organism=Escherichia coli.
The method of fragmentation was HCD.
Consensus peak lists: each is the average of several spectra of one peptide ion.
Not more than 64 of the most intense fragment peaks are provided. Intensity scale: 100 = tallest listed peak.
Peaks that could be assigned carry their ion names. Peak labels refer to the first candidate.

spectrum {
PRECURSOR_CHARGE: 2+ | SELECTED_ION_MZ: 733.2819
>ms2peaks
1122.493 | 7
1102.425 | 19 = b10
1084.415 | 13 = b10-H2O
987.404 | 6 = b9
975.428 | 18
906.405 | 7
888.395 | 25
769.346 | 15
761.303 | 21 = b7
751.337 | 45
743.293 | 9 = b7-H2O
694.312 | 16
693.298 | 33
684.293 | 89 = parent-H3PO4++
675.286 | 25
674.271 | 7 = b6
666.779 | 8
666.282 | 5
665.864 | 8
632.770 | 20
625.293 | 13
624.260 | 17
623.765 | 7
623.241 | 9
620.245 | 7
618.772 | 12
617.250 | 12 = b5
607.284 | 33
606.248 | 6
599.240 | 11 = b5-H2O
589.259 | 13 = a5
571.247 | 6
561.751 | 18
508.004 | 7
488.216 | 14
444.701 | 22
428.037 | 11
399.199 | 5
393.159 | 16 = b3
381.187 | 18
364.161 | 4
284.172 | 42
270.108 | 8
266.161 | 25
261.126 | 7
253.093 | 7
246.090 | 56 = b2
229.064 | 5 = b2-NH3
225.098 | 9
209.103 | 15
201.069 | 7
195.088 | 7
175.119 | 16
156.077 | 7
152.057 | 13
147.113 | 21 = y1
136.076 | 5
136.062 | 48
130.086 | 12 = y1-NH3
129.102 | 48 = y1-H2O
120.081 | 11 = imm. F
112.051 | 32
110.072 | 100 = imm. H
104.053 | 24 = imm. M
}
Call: MNFSHGSPEDH[Phospho]K
Confidence in the match: very high
Modified residues: phosphorylation on H11
Formula: C58H85N18O23PS
Calculated monoisotopic mass: 1464.5493 Da
Source protein: Pyruvate kinase II (pykA, P21599)
Protein's organism: Escherichia coli
Stretches of unproven order: M1-N2, S4-H5, P8-E9